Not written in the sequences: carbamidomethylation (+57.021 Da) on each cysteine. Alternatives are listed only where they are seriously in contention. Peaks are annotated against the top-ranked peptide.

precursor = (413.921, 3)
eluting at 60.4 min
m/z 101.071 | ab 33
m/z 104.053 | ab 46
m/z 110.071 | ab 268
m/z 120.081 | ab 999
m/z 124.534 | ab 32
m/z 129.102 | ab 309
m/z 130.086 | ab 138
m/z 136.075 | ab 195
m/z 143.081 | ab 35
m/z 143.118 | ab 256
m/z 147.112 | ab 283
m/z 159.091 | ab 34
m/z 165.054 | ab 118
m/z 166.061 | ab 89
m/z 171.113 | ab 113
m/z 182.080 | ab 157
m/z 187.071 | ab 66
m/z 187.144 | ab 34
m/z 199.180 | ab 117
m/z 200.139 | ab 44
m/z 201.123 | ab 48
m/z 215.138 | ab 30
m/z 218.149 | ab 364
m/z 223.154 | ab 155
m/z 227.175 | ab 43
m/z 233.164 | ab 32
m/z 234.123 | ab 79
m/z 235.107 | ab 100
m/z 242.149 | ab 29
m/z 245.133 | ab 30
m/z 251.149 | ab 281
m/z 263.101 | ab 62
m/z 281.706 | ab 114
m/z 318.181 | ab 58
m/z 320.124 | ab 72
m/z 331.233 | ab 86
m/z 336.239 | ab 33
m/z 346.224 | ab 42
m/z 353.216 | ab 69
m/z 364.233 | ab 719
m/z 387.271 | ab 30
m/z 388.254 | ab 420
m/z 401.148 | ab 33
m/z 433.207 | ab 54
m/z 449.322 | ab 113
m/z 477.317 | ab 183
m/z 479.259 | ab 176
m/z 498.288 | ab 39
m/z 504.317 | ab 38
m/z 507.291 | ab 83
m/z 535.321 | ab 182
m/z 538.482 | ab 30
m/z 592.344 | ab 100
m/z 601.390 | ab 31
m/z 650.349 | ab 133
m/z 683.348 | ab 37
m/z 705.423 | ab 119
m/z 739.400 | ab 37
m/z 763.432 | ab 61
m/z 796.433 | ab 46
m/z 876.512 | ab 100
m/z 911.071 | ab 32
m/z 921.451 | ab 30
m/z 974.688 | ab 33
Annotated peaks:
| m/z | ion |
|---|---|
| 110.07 | imm H |
| 120.08 | imm F |
| 129.10 | y1-H2O |
| 130.09 | y1-NH3 |
| 143.12 | internal-GL-CO |
| 147.11 | y1 |
| 171.11 | internal-GL |
| 199.18 | a2 |
| 200.14 | y2-H2O |
| 201.12 | y2-NH3 |
| 218.15 | y2 |
| 223.15 | internal-IH-CO |
| 227.18 | b2 |
| 235.11 | internal-DF-CO |
| 242.15 | internal-GLA |
| 251.15 | internal-IH |
| 263.10 | internal-DF |
| 318.18 | internal-FGL |
| 320.12 | internal-DFG |
| 331.23 | y3 |
| 336.24 | a3 |
| 346.22 | b3-H2O |
| 353.22 | b6 2+ |
| 364.23 | b3 |
| 388.25 | y4 |
| 433.21 | internal-IDFG |
| 449.32 | a4 |
| 477.32 | b4 |
| 479.26 | internal-HIID |
| 498.29 | y9-H2O 2+ |
| 507.29 | y9 2+ |
| 535.32 | y5 |
| 650.35 | y6 |
| 705.42 | b6 |
| 763.43 | y7 |
| 876.51 | y8 |
Putative peptide: LIHIIDFGLAK
Assignment confidence: 99%
PTMs: none
Molecular formula: C60H98N14O14
Matched intensity: 80%
Backbone bonds with an ion: 9 of 10
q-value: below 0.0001
Protein: non-specific serine/threonine protein kinase (LOC116305134, A0A6P8IYB9)
Neutral mass: 1238.741 Da
Order taken from the database: none

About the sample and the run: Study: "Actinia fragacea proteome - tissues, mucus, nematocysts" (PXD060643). Sample from Actinia fragacea. Recorded for this sample: material: nematocysts; extract: SDT buffer protein extract, trypsin digest. The digest was prepared with trypsin. Instrument for these spectra: Q Exactive HF.